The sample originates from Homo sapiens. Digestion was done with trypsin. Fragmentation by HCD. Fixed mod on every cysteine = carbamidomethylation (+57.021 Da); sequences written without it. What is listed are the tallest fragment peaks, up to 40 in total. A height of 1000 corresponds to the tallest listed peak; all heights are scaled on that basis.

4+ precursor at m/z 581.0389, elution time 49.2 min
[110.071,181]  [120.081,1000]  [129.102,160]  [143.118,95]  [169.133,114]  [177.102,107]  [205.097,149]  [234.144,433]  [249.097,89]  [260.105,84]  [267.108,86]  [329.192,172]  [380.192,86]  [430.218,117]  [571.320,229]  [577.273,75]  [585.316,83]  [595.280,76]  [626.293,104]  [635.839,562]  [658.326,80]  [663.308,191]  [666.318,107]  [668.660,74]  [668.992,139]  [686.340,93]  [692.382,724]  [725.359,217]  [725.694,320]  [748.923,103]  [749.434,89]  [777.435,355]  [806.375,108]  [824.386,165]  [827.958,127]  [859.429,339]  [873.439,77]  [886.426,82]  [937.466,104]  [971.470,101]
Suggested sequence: FGLMQLDKQTYHPVGAWDSK
Reliability: 90%
Mods: none
Elemental formula: C106H157N27O30S
Backbone bonds with an ion: 8 of 19
Species: Homo sapiens
Residues whose order the peaks leave open: M4-Q5, L6-H12, P13-V14, G15-W17, S19-K20
Peak labels:
[110.071,181](H immonium)  [120.081,1000](F immonium)  [129.102,160](y1-18)  [143.118,95](n/a)  [169.133,114](n/a)  [177.102,107](a2)  [205.097,149](b2)  [234.144,433](y2)  [249.097,89](n/a)  [260.105,84](internal MQ)  [267.108,86](n/a)  [329.192,172](n/a)  [380.192,86](n/a)  [430.218,117](y8^2)  [571.320,229](n/a)  [577.273,75](b5)  [585.316,83](n/a)  [595.280,76](n/a)  [626.293,104](internal PVGAWD)  [635.839,562](n/a)  [658.326,80](b17^3)  [663.308,191](y6)  [666.318,107](n/a)  [668.660,74](y17^3)  [668.992,139](y17^3 13C)  [686.340,93](n/a)  [692.382,724](n/a)  [725.359,217](y19^3)  [725.694,320](y19^3 13C)  [748.923,103](n/a)  [749.434,89](n/a)  [777.435,355](n/a)  [806.375,108](n/a)  [824.386,165](n/a)  [827.958,127](n/a)  [859.429,339](y8)  [873.439,77](n/a)  [886.426,82](n/a)  [937.466,104](n/a)  [971.470,101](n/a)